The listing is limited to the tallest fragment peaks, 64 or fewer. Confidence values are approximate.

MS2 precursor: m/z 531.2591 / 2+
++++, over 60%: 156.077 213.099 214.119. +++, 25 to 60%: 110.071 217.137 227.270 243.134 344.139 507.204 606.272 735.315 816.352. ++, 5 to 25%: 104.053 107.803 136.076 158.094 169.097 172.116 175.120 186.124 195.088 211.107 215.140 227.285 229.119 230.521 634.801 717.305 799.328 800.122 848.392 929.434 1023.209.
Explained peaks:
156.077	y1
213.099	y2
344.139	y3
507.204	y4
606.272	y5
735.315	y6
848.392	y7
214.119	b3
195.088	y2-H2O
717.305	y6-H2O
186.124	a3
211.107	int. EV-H2O
215.140	int. LE-CO
229.119	int. EV
243.134	int. LE
104.053	Imm-M
110.071	Imm-H
136.076	Imm-Y
Ranked matches:
1) GGVLEVYMGH 99%
Formula: C47H72N12O14S
Error: +2.3 ppm
Intensity explained: 73%
Cleavages seen: 7 of 9
Observed mass: 1060.504 Da
Peptide ends: one end was not made by the enzyme
Order not fixed by the main ion series: G1-V3

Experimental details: Digested with trypsin. Fragmentation method: HCD.